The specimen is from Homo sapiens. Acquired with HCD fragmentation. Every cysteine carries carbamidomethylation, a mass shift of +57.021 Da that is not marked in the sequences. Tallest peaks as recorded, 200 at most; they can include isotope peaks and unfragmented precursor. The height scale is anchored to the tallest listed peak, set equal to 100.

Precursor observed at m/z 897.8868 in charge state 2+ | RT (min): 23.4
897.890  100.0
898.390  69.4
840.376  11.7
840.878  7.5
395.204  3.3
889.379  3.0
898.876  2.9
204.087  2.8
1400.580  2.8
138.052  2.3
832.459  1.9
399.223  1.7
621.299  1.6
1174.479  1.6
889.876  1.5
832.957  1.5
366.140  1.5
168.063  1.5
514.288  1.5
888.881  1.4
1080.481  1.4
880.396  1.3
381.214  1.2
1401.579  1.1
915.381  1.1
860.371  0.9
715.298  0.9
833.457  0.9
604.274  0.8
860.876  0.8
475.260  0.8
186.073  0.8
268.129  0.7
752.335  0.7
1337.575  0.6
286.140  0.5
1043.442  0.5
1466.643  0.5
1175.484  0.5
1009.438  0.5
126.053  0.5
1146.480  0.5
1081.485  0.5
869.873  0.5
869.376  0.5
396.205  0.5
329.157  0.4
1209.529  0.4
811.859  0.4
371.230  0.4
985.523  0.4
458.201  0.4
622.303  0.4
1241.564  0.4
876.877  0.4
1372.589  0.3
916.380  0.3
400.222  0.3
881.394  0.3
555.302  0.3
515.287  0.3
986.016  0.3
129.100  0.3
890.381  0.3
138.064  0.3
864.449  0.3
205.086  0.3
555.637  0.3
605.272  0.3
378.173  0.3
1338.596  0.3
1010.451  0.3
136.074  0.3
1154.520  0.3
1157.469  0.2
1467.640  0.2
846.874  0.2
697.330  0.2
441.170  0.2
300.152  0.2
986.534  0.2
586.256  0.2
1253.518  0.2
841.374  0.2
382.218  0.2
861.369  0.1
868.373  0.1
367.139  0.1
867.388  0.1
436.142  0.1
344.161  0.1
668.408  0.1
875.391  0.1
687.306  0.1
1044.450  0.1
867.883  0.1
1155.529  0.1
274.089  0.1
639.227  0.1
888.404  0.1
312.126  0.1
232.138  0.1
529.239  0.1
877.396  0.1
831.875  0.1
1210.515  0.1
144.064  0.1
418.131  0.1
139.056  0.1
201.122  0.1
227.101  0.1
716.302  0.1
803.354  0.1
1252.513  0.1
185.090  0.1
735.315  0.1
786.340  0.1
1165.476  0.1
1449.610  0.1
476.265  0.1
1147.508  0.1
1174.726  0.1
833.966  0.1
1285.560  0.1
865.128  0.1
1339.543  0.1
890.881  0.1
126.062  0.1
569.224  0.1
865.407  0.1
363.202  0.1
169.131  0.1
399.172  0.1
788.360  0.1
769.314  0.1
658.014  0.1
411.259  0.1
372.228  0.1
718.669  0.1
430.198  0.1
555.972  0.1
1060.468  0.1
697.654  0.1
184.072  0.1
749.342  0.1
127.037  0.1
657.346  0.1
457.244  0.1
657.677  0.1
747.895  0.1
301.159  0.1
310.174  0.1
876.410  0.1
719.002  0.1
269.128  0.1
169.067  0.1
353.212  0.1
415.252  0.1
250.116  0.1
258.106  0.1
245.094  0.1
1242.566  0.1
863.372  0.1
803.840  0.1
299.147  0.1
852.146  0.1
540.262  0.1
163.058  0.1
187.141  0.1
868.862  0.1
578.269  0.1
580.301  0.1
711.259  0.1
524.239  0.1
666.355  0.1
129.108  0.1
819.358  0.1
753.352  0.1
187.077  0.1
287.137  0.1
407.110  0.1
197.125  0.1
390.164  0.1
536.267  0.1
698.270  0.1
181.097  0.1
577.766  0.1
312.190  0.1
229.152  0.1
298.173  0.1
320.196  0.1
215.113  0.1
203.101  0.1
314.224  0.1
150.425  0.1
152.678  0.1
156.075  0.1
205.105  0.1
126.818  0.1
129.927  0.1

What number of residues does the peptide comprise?
A total of 15 residues.

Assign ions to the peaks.
232.138 y2, 395.204 y3, 524.239 y4, 621.299 y5, 752.335 y6, 880.396 y7, 1009.438 y8, 1080.481 y9, 1209.529 y10, 1337.575 y11, 1466.643 y12, 811.859 y13++, 840.376 y14++, 329.157 b3, 458.201 b4, 586.256 b5, 715.298 b6, 786.340 b7, 915.381 b8, 1043.442 b9, 1174.479 b10, 1400.580 b12, 860.371 b14++, 215.113 y2-NH3, 378.173 y3-NH3, 604.274 y5-NH3, 735.315 y6-NH3, 863.372 y7-NH3, 1449.610 y12-NH3, 803.354 y13-NH3++, 831.875 y14-NH3++, 312.126 b3-NH3, 441.170 b4-NH3, 569.224 b5-NH3, 698.270 b6-NH3, 769.314 b7-NH3, 1157.469 b10-NH3, 1253.518 b11-H2O, 301.159 a3, 687.306 a6, 1146.480 a10, 888.881 parent-H2O++, 889.379 parent-NH3++, 897.890 parent++, 227.101 internal PE, 258.106 internal EQ, 390.164 internal PEY, 136.074 imm(Y), 396.205 y3 13C, 605.272 y5-NH3 13C, 622.303 y5 13C, 716.302 b6 13C, 840.878 y14++ 13C, 841.374 y14++ 13C2, 860.876 b14++ 13C, 881.394 y7 13C, 889.876 parent-NH3++ 13C, 890.381 parent-NH3++ 13C2, 890.881 parent-NH3++ 13C3, 898.390 parent++ 13C, 916.380 b8 13C, 1044.450 b9 13C, 1081.485 y9 13C, 1175.484 b10 13C, 1401.579 b12 13C, 1467.640 y12 13C

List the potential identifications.
* DGREQEAEQMPEYRG 99%

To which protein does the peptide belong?
Butyrophilin subfamily 1 member A1 (BTN1A1, Q13410), residues 79 to 93.